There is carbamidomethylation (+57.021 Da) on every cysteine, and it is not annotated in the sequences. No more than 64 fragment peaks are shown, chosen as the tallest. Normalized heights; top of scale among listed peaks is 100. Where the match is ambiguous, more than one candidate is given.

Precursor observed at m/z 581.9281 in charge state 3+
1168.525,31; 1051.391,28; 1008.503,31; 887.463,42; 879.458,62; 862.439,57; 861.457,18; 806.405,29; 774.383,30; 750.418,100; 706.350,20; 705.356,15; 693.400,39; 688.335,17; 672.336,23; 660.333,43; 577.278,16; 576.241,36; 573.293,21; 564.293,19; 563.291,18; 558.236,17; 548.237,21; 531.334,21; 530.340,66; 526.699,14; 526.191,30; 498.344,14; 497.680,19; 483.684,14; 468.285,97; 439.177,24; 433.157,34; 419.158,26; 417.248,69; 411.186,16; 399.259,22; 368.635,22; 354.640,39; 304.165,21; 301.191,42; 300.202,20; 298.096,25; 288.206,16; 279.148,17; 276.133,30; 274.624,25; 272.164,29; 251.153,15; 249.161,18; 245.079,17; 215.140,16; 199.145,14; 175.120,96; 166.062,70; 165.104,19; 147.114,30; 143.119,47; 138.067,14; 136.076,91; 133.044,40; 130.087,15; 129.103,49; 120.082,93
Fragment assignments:
133.044  imm. C(cam)
136.076  imm. Y
138.067  a1
166.062  b1
175.120  y1
251.153  a2
279.148  b2
298.096  internal-CH
304.165  y2
368.635  b5++
411.186  a3
417.248  y3
433.157  b6++
439.177  b3
497.680  b7++
526.191  b8++
530.340  y4
576.241  b4
693.400  y5
750.418  y6
861.457  y7-H2O
862.439  y7-NH3
879.458  y7
1008.503  y8
1051.391  b8
1168.525  y9
Call: [Formyl]-HLCHCEEGYILER, strong
Modified residues: formylation on the N-terminus
Formula: C73H110N22O24S2
Error: +6.9 ppm
Share of listed intensity explained: 50%
Bonds covered: 12 of 12
Protein: Low-density lipoprotein receptor-related protein 2 (LRP2, P98164)
Location: 369-381
Observed mass: 1742.762 Da
Order not fixed by the main ion series: none

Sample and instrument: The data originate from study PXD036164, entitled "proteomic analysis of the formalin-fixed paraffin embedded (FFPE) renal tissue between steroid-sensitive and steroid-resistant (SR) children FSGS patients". Source species: Homo sapiens. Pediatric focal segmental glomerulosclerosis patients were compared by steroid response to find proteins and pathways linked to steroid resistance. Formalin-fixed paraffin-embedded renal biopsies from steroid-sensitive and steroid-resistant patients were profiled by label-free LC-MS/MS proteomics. Conditions of this sample: material: kidney biopsy, formalin-fixed paraffin-embedded; clinical group: focal segmental glomerulosclerosis (children). enzyme=trypsin. MS/MS on Q Exactive HF, fragmentation by HCD.